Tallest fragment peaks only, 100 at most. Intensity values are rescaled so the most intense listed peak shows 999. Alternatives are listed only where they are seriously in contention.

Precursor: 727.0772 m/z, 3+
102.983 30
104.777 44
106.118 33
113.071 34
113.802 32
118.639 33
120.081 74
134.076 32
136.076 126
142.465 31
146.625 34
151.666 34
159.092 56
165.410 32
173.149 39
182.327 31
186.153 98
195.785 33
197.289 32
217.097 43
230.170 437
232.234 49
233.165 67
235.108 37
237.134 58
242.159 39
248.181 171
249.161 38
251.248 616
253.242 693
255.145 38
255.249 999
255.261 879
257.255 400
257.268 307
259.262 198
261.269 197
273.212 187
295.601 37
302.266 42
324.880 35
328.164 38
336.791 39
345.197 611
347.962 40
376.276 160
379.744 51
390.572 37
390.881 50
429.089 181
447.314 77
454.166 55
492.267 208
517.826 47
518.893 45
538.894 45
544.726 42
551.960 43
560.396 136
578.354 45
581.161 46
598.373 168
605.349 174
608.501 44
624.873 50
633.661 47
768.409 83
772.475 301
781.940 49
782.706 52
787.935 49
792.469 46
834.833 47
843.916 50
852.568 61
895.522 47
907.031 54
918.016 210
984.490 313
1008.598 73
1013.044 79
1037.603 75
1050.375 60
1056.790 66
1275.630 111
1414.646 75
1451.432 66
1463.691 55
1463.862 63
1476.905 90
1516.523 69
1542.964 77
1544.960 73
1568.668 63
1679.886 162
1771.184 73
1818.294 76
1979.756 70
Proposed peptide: (+229.16)-N(+0.98)FIYTDVAPRPDLAK(+229.16)
Confidence: near certain
Modifications: a TMT 6/10/11-plex tag on the N-terminus, deamidation on N1 and a TMT 6/10/11-plex tag on K15; Calculated monoisotopic mass: 2178.2091 Da; Precursor error: +0.3 ppm; Explained intensity: 27%; Species: Cyprinodon variegatus; Precursor neutral mass: 2178.210 Da; Order taken from the database: T5-D6, V7-R10, P11-D12
Fragment ions: 345.197 -> b1, 230.170 -> cleaved tag, 984.490 -> b6, 772.475 -> y5, 918.016 -> y14++, 492.267 -> b2, 605.349 -> b3, 598.373 -> y9++, 376.276 -> y1, 560.396 -> y3, 136.076 -> Imm-Y, 768.409 -> b4, 447.314 -> y2, 120.081 -> Imm-F, 1008.598 -> y7-NH3, 787.935 -> y12++

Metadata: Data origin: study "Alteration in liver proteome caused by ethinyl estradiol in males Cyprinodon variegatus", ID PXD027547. The sample originates from Cyprinodon variegatus. Liver proteins extracted in urea/thiourea/CHAPS by sonication, acetone precipitated, trypsin digested, TMT10-plex labelled, pooled, high-pH reversed-phase fractionated into 8 fractions; nanoLC (EASY-nLC) ESI-MS/MS on LTQ Orbitrap Elite. Recorded for this sample: run type: fraction series; material: liver; sex: male; TMT mix: 5 ethinyl estradiol 100 ng/L pools and 5 solvent control (DMSO) pools; time: 7 days exposure. Digestion of the proteins employed trypsin. The peptides were measured on LTQ Orbitrap Elite.